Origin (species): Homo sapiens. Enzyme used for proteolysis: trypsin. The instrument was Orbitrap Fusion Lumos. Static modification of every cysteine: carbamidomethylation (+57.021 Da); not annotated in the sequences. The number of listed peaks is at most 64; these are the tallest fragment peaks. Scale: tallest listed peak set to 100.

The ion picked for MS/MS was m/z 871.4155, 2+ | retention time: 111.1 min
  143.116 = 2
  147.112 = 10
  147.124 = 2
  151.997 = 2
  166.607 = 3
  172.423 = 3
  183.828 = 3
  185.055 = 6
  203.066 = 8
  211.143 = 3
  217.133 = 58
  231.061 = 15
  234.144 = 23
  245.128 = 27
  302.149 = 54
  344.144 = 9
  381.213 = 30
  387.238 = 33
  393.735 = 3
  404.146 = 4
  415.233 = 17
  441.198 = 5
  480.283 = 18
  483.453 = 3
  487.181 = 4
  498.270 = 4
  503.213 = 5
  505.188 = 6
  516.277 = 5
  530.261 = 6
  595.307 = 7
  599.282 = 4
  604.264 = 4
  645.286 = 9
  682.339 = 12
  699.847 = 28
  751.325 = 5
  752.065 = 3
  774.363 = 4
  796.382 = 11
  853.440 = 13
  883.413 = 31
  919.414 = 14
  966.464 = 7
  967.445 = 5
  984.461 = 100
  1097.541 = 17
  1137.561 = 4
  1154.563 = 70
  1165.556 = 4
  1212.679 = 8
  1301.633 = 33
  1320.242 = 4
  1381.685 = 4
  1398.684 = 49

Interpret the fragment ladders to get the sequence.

Neutral mass 1740.816 Da (precursor m/z 871.4155, 2+).

y series | from C-terminus | start H2O + H+ (19.018):
y1 147.112: +128.094 = K
y2 234.144: +87.032 = S
y3 381.213: +147.069 = F
y4 480.283: +99.070 = V
y5 595.307: +115.024 = D
y6 682.339: +87.032 = S
y7 796.382: +114.043 = N
y8 883.413: +87.031 = S
y9 984.461: +101.048 = T
y10 1097.541: +113.080 = L/I
y11 1154.563: +57.022 = G
y12 1301.633: +147.070 = F
y13 1398.684: +97.051 = P
MH+ minus the last y ion: 343.14 = unidentified residues

b series, N-terminal residue first, counted from a proton (1.007):
b2 231.061: +230.054 = maybe D + D
b3 344.144: +113.083 = L/I
b4 441.198: +97.054 = P
b6 645.286: +204.088 = a gap (could be F + G, in either order)

Reading, N- to C-terminus: <230.054>LPFGLTSNSDVFSK (unresolved stretches are given as masses). Each L may be isoleucine.

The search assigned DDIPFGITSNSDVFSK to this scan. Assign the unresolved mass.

DD accounts for the 230.054 gap (calc. 230.054).
The peptide's calculated mass is 1740.821 Da.

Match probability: 0.99
Peaks accounted for:
147.112 → y1
203.066 → a2
211.143 → int. IP
217.133 → int. PF-CO
231.061 → b2
234.144 → y2
245.128 → int. PF
302.149 → int. PFG
344.144 → b3
381.213 → y3
415.233 → int. IPFG
441.198 → b4
480.283 → y4
516.277 → int. PFGIT
595.307 → y5
645.286 → b6
682.339 → y6
699.847 → y13(2+)
796.382 → y7
883.413 → y8
984.461 → y9
1097.541 → y10
1154.563 → y11
1301.633 → y12
1398.684 → y13